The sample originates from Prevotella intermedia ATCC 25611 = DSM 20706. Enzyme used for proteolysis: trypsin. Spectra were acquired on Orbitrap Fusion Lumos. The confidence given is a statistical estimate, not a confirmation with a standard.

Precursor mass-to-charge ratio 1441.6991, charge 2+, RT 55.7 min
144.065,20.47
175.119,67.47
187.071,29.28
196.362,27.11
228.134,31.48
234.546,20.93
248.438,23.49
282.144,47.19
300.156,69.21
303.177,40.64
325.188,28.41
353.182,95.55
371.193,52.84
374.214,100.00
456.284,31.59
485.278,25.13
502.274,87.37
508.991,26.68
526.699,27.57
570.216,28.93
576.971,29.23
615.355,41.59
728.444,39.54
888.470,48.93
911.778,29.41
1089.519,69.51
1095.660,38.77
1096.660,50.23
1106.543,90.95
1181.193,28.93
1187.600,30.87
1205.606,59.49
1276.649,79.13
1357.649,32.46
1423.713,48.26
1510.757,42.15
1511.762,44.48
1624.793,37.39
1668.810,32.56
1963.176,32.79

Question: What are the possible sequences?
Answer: EGLALLNGTQNM(ox)NSFAVW(diox)C(cam)LLQAQR - 90%

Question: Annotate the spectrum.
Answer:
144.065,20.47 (?)
175.119,67.47 (y1)
187.071,29.28 (b2)
196.362,27.11 (?)
228.134,31.48 (int LN)
234.546,20.93 (?)
248.438,23.49 (?)
282.144,47.19 (b3-H2O)
300.156,69.21 (b3)
303.177,40.64 (y2)
325.188,28.41 (?)
353.182,95.55 (b4-H2O)
371.193,52.84 (b4)
374.214,100.00 (y3)
456.284,31.59 (?)
485.278,25.13 (?)
502.274,87.37 (y4)
508.991,26.68 (?)
526.699,27.57 (?)
570.216,28.93 (?)
576.971,29.23 (?)
615.355,41.59 (y5)
728.444,39.54 (y6)
888.470,48.93 (y7)
911.778,29.41 (?)
1089.519,69.51 (y8-NH3)
1095.660,38.77 (?)
1096.660,50.23 (?)
1106.543,90.95 (y8)
1181.193,28.93 (?)
1187.600,30.87 (?)
1205.606,59.49 (y9)
1276.649,79.13 (y10)
1357.649,32.46 (?)
1423.713,48.26 (y11)
1510.757,42.15 (y12)
1511.762,44.48 (y12 13C)
1624.793,37.39 (y13)
1668.810,32.56 (?)
1963.176,32.79 (?)